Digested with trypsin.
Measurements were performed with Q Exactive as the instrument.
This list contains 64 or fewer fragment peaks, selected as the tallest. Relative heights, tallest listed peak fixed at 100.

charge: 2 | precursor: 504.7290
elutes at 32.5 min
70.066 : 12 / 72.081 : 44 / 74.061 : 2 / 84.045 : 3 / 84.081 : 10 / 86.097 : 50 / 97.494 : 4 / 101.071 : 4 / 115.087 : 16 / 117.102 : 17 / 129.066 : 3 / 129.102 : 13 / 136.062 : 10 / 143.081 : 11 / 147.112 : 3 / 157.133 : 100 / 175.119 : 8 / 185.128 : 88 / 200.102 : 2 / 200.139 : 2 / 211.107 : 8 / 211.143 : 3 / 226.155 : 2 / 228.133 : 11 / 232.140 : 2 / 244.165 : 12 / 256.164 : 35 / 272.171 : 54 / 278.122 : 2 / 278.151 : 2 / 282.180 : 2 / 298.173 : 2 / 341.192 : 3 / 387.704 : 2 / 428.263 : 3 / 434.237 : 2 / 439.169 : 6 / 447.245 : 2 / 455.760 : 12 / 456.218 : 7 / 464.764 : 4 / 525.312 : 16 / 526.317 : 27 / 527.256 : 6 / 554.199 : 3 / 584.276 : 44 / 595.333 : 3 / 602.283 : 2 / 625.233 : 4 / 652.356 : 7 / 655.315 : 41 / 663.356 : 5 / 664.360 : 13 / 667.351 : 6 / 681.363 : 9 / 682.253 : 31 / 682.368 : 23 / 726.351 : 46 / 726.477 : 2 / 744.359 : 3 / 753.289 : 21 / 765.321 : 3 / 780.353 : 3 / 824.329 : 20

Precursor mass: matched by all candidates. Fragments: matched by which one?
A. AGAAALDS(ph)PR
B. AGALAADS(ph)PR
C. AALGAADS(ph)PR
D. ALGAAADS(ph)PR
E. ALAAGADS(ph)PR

E = ALAAGADS(ph)PR.

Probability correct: 99%
Matched peaks: 70.066 (immonium P), 86.097 (immonium L/I), 101.071 (internal AG-CO), 115.087 (internal AA-CO), 129.066 (internal AG), 143.081 (internal AA), 157.133 (a2), 175.119 (y1), 185.128 (b2), 200.102 (internal AAG), 256.164 (b3), 272.171 (y2), 341.192 (y3-H3PO4), 439.169 (y3), 456.218 (y4-H3PO4), 527.256 (y5-H3PO4), 554.199 (y4), 584.276 (y6-H3PO4), 625.233 (y5), 655.315 (y7-H3PO4), 682.253 (y6), 726.351 (y8-H3PO4), 753.289 (y7), 824.329 (y8)